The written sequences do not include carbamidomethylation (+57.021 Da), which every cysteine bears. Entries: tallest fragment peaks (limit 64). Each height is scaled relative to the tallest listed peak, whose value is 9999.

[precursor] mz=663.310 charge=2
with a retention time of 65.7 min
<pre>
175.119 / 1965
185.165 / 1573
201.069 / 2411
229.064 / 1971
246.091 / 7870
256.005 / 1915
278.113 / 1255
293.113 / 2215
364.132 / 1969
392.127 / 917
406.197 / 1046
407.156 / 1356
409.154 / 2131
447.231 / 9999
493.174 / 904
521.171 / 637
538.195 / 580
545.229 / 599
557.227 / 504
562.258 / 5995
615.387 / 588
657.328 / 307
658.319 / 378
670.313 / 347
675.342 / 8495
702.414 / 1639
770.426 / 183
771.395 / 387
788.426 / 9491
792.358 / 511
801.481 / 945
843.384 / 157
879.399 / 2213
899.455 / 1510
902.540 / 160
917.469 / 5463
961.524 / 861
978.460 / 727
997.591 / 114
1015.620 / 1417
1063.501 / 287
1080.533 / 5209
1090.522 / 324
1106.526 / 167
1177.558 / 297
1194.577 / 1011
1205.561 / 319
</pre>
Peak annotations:
mz,ion
175.12,y1 +R
447.23,y4 +SNA
562.26,y5 +D
675.34,y6 +L
788.43,y7 +L
917.47,y8 +E
1080.53,y9 +Y
1194.58,y10 +N
246.09,b2 +MN
409.15,b3 +Y
538.20,b4 +E
879.40,b7 +LLD
545.23,y5-NH3
657.33,y6-H2O
658.32,y6-NH3
771.40,y7-NH3
899.46,y8-H2O
1063.50,y9-NH3
1177.56,y10-NH3
229.06,b2-NH3
392.13,b3-NH3
521.17,b4-NH3
278.11,internal NY
293.11,internal YE
406.20,internal YEL
407.16,internal NYE
Call: MNYELLDSNAR - 99%
PTMs: none
Elemental formula: C55H88N16O20S
Share of listed intensity explained: 81%
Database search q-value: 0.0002
Protein's organism: Salmo salar
Measured neutral mass: 1324.605 Da

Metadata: Organism of origin: Salmo salar. The sample: material: blood plasma. Proteins were digested with trypsin. The mass spectrometer used for acquisition was Q Exactive.